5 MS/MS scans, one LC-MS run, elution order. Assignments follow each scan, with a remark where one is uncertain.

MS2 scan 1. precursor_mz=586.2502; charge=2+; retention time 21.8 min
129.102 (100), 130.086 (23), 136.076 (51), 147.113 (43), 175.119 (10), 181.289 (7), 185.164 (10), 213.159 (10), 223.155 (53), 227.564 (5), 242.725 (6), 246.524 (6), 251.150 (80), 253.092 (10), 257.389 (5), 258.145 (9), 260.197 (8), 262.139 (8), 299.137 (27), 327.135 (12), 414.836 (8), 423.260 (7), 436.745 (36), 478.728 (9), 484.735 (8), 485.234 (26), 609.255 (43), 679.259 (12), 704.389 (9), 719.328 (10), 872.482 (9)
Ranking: unidentified

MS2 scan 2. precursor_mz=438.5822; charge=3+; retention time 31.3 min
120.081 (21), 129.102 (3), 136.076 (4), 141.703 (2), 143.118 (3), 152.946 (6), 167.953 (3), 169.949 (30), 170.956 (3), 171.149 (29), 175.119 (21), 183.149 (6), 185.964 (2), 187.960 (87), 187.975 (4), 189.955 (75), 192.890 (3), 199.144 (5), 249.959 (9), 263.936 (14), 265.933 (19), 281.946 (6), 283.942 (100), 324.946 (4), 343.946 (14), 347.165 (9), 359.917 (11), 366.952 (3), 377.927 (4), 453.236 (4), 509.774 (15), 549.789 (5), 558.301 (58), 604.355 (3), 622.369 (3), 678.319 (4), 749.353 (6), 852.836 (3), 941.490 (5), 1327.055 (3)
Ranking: {"VVPIRAPSFGDR": "confident, 99%"}
Calculated monoisotopic mass: 1312.7252 Da
Backbone bonds with an ion: 7 of 11
Protein's organism: Plasmodium falciparum
Matched peaks: {"175.119": "y1", "347.165": "y3", "678.319": "y6", "749.353": "y7", "453.236": "y8^2", "509.774": "y9^2", "558.301": "y10^2", "199.144": "b2", "549.789": "y10-NH3^2", "171.149": "a2", "622.369": "int PIRAPS", "120.081": "immonium F"}

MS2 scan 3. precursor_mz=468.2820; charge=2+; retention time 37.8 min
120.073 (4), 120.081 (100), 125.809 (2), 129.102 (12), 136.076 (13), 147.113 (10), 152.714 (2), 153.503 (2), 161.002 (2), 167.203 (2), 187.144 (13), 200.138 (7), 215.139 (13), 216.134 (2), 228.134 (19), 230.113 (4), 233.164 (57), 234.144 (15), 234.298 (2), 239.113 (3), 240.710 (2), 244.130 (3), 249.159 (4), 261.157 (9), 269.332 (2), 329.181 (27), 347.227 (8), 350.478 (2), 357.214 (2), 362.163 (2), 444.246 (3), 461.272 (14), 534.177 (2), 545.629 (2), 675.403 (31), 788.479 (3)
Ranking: {"FITINLSK": "fairly confident, 90%"}
Calculated monoisotopic mass: 934.5488 Da
Backbone bonds with an ion: 6 of 7
Protein's organism: Plasmodium falciparum
Matched peaks: {"147.113": "y1", "234.144": "y2", "347.227": "y3", "461.272": "y4", "675.403": "y6", "788.479": "y7", "261.157": "b2", "129.102": "y1-H2O", "216.134": "y2-H2O", "444.246": "y4-NH3", "233.164": "a2", "187.144": "int IT-CO", "200.138": "int IN-CO", "215.139": "int IT", "228.134": "int IN", "329.181": "int TIN", "120.081": "immonium F"}

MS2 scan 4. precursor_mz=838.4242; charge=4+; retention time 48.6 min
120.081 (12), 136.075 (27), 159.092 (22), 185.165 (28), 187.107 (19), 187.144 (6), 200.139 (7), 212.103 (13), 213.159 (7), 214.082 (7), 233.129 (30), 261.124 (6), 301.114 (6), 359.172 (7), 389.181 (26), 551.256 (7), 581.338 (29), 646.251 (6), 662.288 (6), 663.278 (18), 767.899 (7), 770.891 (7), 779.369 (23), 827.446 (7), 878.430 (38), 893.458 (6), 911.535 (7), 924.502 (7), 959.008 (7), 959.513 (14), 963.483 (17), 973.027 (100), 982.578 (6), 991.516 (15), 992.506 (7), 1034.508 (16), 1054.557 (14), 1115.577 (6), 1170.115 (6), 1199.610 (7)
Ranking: unidentified

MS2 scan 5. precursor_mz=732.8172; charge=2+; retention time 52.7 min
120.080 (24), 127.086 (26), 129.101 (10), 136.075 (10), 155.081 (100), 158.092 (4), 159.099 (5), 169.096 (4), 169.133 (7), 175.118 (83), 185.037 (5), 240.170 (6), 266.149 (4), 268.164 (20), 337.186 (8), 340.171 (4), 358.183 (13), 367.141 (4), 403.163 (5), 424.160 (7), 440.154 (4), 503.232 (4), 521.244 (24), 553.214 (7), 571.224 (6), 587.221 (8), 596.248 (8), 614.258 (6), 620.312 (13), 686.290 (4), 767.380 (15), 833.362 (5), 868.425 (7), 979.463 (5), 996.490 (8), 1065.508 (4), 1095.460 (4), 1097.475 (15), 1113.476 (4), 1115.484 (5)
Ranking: unidentified

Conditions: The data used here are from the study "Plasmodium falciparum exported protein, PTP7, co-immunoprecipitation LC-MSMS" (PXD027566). Origin (species): Plasmodium falciparum 3D7. The study characterises PTP7 (PF3D7_0301700), an exported Plasmodium falciparum protein at the Maurer's clefts involved in trafficking the virulence protein EMP1 to the red blood cell surface. GFP-tagged PTP7 was immunoprecipitated from infected red blood cell lysates with GFP-Trap and co-purifying proteins were identified by LC-MS/MS. Recorded for this sample: material: infected red blood cells, mid-trophozoite stage; genotype: PTP7-GFP endogenous tag; treatment: GFP-Trap pull-down of PTP7-GFP; time: mid-trophozoite stage; medium: RPMI 1640 with human serum and AlbuMAX II, human red blood cells; extract: co-immunoprecipitation eluate (GFP-Trap). Proteolysis: trypsin. Data acquired on Q Exactive HF.